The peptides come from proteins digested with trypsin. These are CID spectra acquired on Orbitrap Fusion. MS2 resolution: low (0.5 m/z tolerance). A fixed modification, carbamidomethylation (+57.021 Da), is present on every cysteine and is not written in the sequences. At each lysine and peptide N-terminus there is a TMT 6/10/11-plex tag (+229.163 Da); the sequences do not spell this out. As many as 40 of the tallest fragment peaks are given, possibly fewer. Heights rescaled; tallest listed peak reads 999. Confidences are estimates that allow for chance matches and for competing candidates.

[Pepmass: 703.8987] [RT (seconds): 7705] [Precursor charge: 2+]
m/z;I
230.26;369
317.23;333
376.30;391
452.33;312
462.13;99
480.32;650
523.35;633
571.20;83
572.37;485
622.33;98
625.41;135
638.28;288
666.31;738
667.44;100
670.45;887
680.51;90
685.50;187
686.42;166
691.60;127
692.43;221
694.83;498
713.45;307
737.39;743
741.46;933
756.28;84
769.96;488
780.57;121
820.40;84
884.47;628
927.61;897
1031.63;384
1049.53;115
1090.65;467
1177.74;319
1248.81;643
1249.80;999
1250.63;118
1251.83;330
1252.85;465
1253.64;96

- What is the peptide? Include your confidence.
  SYWAFFK, confident, 99%

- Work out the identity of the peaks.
  317.23: b1, 376.30: y1, 452.33: a2, 480.32: b2, 523.35: y2, 638.28: a3, 666.31: b3, 667.44: b3 isotope, 670.45: y3, 694.83: precursor-H2O(2+), 737.39: b4, 741.46: y4, 884.47: b5, 927.61: y5, 1031.63: b6, 1090.65: y6